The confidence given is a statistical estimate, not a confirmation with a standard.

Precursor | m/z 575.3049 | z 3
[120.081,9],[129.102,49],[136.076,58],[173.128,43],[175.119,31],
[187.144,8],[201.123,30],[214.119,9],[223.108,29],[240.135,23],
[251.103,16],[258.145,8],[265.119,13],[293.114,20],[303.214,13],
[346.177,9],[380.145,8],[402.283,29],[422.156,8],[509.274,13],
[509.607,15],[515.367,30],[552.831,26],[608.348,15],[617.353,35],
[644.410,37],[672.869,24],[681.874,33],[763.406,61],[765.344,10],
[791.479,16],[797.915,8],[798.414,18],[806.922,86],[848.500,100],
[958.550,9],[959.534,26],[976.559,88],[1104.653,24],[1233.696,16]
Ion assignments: none made
Peptide candidates: not identified
Precursor neutral mass: 1722.893 Da

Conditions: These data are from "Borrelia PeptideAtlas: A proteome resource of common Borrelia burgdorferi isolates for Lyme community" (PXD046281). The sample under study is from Borreliella burgdorferi.